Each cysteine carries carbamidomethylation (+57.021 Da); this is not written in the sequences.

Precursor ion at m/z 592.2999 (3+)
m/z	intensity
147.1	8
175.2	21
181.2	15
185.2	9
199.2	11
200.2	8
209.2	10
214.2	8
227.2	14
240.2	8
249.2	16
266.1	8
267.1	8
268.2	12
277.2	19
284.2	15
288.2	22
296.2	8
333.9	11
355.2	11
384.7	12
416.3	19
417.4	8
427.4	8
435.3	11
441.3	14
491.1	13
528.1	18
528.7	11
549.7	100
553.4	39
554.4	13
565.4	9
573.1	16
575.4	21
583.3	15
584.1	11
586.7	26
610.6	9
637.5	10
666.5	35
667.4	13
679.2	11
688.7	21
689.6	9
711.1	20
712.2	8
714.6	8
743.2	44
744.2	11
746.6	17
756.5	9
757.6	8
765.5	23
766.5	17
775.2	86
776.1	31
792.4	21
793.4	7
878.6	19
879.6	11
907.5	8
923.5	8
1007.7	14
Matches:
1. [Formyl]-TPGAM[Oxidation]EHELVLHQLR (confidence 80%)
2. T[Formyl]PGAM[Oxidation]EHELVLHQLR (confidence 5%)
The doubt is over which residue is modified.
Measured neutral mass: 1773.878 Da
What each peak is, taking the likeliest candidate: 175.2 is y(1); 199.2 is a(2); 209.2 is b(2)-H2O; 227.2 is b(2); 266.1 is b(3)-H2O; 277.2 is y(4)++; 284.2 is b(3); 288.2 is y(2); 333.9 is y(5)++; 355.2 is b(4); 384.7 is b(7)++; 416.3 is y(3); 549.7 is y(14)+++; 553.4 is y(4); 554.4 is y(4) 13C; 573.1 is y(9)++; 637.5 is y(10)++; 666.5 is y(5); 667.4 is y(5) 13C; 711.1 is y(11)++; 746.6 is y(12)++; 765.5 is y(6); 775.2 is y(13)++; 878.6 is y(7); 879.6 is y(7) 13C; 1007.7 is y(8)

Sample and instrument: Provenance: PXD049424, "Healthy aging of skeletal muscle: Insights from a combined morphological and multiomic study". The sample comes from Homo sapiens. Sample conditions: material: skeletal muscle biopsy; clinical group: healthy (no neuromuscular disorder); extract: whole tissue protein lysate, tryptic digest. Digestion enzyme: trypsin. For these measurements the instrument was Orbitrap Fusion Lumos and fragmentation was done by HCD. Low-resolution MS/MS; allow 0.5 m/z on fragment masses.